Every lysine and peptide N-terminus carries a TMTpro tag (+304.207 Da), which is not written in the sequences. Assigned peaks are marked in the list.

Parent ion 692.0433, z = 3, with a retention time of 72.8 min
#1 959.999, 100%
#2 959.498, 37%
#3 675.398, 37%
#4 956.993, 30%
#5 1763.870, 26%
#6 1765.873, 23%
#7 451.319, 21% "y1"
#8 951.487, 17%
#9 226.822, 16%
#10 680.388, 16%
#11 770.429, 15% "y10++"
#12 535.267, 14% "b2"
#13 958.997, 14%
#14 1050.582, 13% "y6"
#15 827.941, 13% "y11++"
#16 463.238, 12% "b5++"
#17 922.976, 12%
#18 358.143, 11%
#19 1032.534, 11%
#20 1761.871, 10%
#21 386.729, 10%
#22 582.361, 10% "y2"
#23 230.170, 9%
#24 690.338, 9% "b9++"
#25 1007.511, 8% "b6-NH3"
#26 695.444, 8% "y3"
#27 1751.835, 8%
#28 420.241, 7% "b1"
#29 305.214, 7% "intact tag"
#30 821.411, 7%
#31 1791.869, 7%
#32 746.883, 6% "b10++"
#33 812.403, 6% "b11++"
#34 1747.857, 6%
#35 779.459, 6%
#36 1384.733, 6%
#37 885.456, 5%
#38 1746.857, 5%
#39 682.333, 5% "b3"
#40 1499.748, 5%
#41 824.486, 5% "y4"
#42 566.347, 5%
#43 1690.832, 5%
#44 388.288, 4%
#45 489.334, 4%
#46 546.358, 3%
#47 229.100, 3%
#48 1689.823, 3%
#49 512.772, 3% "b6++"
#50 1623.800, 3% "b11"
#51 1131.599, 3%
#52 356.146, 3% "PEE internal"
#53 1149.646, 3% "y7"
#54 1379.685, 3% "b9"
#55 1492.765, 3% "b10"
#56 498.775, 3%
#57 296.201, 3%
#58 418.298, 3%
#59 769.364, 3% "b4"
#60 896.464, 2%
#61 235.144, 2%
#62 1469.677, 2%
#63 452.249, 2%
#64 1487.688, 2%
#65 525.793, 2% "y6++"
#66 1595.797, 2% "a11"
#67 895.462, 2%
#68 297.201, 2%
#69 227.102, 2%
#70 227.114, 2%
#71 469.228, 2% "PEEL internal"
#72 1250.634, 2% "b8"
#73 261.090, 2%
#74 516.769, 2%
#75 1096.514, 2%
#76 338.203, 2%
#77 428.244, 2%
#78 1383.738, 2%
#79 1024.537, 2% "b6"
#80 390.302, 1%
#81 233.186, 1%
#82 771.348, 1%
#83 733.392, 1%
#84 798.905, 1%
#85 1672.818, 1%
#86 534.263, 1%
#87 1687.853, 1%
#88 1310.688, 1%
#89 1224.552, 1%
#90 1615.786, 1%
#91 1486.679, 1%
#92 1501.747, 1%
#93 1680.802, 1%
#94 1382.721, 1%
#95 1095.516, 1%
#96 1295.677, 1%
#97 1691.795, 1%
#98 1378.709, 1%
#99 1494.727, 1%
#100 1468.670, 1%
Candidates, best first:
- DDFSRVPEELMK	very high
Monoisotopic mass: 2073.1062 Da | Error: +0.9 ppm | Bonds covered: 10 of 11 | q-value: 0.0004
Probably mixed in: LAGEPMEVYVNDK, charge 3, m/z 691.71; its peaks: b2 at 489.334; b3 at 546.358; y2 at 566.347; b4 at 675.398; y3 at 680.388; y4 at 779.459; b7 at 1032.534; b8 at 1131.599

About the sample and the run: Proteolytic enzyme: trypsin. Spectrometer: Orbitrap Fusion Lumos.